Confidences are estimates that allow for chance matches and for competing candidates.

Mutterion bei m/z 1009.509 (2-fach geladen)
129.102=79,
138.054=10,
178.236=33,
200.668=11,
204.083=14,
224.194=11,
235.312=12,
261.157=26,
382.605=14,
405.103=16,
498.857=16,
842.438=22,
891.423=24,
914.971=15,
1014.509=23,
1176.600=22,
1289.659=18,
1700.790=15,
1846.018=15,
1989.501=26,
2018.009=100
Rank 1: IKDNEELTAIC(cam)DELINK
Estimated probability: 90%
Next best: none
Elemental formula: C85H144N22O32S
Monoisotopic mass: 2017.0038 Da
Intensity explained: 61%
Bond coverage: 5 of 16
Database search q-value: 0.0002
Precursor neutral mass: 2017.003 Da
Order not fixed by the main ion series: I1-E6, T8-A9, C11-I15, N16-K17
Annotated peaks: prec = 2018.009 | y1-H2O = 129.102 | y2 = 261.157 | y7 = 891.423 | b9 = 1014.509 | y10 = 1176.600 | b7 = 842.438 | y11 = 1289.659

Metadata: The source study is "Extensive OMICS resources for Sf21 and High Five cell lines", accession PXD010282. The study's record names Spodoptera frugiperda and Trichoplusia ni. Conditions of this sample: strain: High Five; material: cells; extract: tryptic peptides, high pH reversed-phase prefractionated; method: MaxQuant Andromeda peak list, HCD FTMS. Cleaved with trypsin. The peak lists were processed by MaxQuant, which moves fragments of known charge to their 1+ m/z.